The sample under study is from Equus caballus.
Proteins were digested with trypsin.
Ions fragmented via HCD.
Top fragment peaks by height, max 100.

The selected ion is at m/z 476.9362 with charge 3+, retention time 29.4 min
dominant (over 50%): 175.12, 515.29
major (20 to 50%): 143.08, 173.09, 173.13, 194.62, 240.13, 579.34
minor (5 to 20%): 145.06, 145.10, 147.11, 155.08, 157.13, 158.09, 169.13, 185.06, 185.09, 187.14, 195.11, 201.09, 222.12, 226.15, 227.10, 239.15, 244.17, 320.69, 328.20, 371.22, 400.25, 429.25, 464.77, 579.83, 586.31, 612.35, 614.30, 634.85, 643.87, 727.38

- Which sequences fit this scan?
  AAEKTALLQDGRR
Certainty: 99%

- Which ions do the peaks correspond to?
  y1 +R (175.12), y3++ +GR (194.62), y7++ (429.25), y8++ +A (464.77), y9++ +T (515.29), y10++ +K (579.34), y11++ +E (643.87), b2 +AA (143.08), y1-NH3 (158.09), y3-NH3 (371.22), y5-NH3 (614.30), y6-NH3 (727.38), y11-H2O++ (634.85), int(TA-CO) (145.10), int(TA-H2O) (155.08), int(TA) (173.09), int(AE) (201.09)

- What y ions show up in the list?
  y1, y3, y7, y8, y9, y10 and y11.

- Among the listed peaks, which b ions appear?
  b2.